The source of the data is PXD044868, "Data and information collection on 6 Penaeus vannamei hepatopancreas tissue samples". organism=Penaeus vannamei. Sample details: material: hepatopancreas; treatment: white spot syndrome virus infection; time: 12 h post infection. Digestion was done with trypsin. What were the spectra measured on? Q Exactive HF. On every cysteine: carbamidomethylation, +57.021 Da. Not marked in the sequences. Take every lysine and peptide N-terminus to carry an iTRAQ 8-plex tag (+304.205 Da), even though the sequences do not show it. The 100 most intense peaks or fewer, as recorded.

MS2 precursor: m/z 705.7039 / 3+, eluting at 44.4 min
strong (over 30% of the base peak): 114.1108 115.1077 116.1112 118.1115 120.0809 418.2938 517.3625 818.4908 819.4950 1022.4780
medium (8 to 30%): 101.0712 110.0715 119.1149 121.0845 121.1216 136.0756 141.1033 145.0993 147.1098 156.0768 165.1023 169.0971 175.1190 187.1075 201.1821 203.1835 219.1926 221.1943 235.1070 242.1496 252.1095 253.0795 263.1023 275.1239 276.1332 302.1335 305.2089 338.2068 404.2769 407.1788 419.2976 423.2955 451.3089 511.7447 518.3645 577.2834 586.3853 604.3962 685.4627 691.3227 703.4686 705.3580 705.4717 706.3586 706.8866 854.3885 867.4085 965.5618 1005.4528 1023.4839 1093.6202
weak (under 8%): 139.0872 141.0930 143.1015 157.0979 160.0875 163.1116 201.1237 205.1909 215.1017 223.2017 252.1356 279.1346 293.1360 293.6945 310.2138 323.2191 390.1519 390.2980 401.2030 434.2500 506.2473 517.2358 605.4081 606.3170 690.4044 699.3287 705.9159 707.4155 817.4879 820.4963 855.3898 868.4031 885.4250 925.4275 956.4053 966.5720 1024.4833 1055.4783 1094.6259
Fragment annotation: 156.08 y1 | 293.14 y2 | 407.18 y3 | 506.25 y4 | 577.28 y5 | 691.32 y6 | 854.39 y7 | 925.43 y8 | 1022.48 y9 | 511.74 y9++ | 418.29 b1 | 517.36 b2 | 604.40 b3 | 703.47 b4 | 818.49 b5 | 965.56 b6 | 1093.62 b7 | 275.12 y2-H2O | 390.15 y3-NH3 | 1005.45 y9-NH3 | 586.39 b3-H2O | 685.46 b4-H2O | 390.30 a1 | 141.10 internal-PA-CO | 169.10 internal-PA | 187.11 internal-VS | 215.10 internal-VD | 235.11 internal-AY | 252.11 internal-NH | 263.10 internal-DF | 276.13 internal-FQ | 302.13 internal-SVD | 401.20 internal-VSVD | 101.07 imm(Q) | 110.07 imm(H) | 136.08 imm(Y) | 114.11 tag reporter | 115.11 tag reporter | 116.11 tag reporter | 118.11 tag reporter | 119.11 tag reporter | 121.12 tag reporter | 419.30 b1 13C | 518.36 b2 13C | 819.50 b5 13C | 820.50 b5 13C2 | 855.39 y7 13C | 966.57 b6 13C | 1023.48 y9 13C | 1024.48 y9 13C2 | 1094.63 b7 13C
Peptide candidates:
#1 IVSVDFQPAYNAVNHH (secure)
Modifications: only the fixed ones | Calculated mass: 2114.0852 Da | Mass error: +2.2 ppm | Observed mass: 2114.090 Da | Specificity: one end was not made by the enzyme | Residues the ladder does not order: none